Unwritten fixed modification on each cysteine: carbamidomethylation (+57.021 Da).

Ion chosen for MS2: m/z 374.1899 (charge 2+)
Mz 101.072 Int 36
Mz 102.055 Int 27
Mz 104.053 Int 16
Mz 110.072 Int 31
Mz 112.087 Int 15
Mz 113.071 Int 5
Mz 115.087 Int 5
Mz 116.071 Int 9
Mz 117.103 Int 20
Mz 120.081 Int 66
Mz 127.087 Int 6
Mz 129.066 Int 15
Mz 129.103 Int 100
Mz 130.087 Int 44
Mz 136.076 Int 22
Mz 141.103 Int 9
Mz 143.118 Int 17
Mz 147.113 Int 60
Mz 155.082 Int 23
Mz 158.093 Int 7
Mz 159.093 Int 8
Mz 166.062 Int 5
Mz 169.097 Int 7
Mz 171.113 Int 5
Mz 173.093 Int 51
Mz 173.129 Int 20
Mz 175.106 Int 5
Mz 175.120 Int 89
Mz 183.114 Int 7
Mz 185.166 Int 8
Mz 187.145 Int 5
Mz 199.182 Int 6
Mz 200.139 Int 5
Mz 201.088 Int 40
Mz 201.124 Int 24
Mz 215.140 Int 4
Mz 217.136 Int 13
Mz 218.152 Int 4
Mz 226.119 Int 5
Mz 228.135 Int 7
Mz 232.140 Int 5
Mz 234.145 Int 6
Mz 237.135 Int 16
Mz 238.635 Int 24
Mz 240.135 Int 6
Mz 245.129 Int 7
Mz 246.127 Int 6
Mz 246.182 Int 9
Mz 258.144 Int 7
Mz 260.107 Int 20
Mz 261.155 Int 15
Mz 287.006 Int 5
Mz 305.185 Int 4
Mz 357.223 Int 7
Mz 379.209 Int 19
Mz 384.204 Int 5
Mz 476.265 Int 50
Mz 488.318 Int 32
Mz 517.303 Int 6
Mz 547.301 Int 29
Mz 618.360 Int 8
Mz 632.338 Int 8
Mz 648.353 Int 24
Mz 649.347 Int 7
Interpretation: AEAPFGR
Assignment confidence: highly likely, 90%
Mods: none; Formula: C33H50N10O10; Monoisotopic mass: 746.3711 Da; Protein: Mitochondrial carrier protein (NCU03561, Q1K4V9); Residues: 64-70; Taxon: Neurospora crassa; Residues the ladder does not order: A1-E2
Ions assigned: {"102.055": "immonium E", "112.087": "immonium R-NH3", "120.081": "immonium F", "158.093": "y1-NH3", "173.093": "a2", "175.120": "y1", "201.088": "b2", "232.140": "y2", "238.635": "y4++", "379.209": "y3", "476.265": "y4", "547.301": "y5"}

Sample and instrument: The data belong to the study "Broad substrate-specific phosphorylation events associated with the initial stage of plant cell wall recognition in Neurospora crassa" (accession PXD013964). The sample was sourced from Neurospora crassa. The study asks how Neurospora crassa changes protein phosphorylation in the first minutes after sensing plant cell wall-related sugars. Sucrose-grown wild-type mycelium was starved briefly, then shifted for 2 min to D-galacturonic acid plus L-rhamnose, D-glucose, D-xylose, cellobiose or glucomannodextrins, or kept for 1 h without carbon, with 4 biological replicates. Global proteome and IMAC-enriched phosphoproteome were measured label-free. The digesting enzyme was trypsin. Instrument for these spectra: Q Exactive.